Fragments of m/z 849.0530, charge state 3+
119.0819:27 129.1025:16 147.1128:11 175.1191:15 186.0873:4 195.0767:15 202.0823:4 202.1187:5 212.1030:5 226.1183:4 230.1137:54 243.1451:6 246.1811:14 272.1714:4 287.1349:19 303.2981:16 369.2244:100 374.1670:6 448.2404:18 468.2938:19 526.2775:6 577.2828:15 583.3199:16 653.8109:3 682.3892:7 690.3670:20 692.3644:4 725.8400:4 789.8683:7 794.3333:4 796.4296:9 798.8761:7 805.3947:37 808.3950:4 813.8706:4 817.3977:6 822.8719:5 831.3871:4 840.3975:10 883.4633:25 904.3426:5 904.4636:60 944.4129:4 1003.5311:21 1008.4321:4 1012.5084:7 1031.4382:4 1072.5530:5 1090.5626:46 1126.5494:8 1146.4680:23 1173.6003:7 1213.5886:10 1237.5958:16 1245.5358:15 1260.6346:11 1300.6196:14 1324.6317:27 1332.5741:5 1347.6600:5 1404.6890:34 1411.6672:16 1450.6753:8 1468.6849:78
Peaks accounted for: 369.2244 y3; 883.4633 y8; 1146.4680 b10; 468.2938 y4; 583.3199 y5; 1245.5358 b11; 175.1191 y1; 1300.6196 y12; 1213.5886 y11; 796.4296 y7; 1126.5494 y10; 682.3892 y6; 1012.5084 y9; 243.1451 b2; 526.2775 b4; 1332.5741 b12; 272.1714 y2; 944.4129 b8; 1031.4382 b9; 226.1183 b2-NH3
Proposed peptide: KNPWSDSESDVSSNESNVDVPPR
Match probability: 99%
PTMs: none
Mass error: +0.3 ppm
Matched intensity: 30%
Stretches of unproven order: K1-N2, P3-W4, S5-E8

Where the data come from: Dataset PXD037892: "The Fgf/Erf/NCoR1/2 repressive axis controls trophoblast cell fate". Species: Mus musculus. Anti-FLAG M2 co-immunoprecipitation from nuclear extracts of Tbl1x-3xFlag trophoblast stem cells; on-bead trypsin/LysC digestion; nano RSLC coupled to Orbitrap Fusion Lumos or Q Exactive HF. Sample details: strain: TSGFP trophoblast stem cell line; material: trophoblast stem cells; genotype: Tbl1x-3xFlag overexpression; treatment: PD0325901; dose: 3 µM; extract: anti-FLAG co-immunoprecipitation of nuclear extract, on-bead digest; method: Q Exactive HF. The peptides result from digestion with trypsin. Frag. method: HCD.